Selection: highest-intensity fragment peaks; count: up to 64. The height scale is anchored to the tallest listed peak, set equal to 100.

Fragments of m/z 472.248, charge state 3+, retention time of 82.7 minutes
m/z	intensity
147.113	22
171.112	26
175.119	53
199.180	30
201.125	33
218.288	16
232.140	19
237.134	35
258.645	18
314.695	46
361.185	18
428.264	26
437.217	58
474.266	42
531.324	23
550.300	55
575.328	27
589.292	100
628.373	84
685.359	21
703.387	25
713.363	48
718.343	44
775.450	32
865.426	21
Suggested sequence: HVEAIYIDIADR
Confidence in the match: very strong
Chemical formula: C63H99N17O20; Monoisotopic mass: 1413.7252 Da; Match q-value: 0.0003; Precursor neutral mass: 1413.722 Da; Residues whose order the peaks leave open: H1-V2, E3-A4, A10-D11
Peak labels: {"y1": 175.119, "b2": 237.134, "y3": 361.185, "b4": 437.217, "y4": 474.266, "b5": 550.300, "y5": 589.292, "y6-NH3": 685.359, "b6": 713.363, "y7": 865.426}

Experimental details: The sample material stems from Mus musculus. The protease used was trypsin. The instrument was Orbitrap Exploris 480, and the fragmentation method was HCD.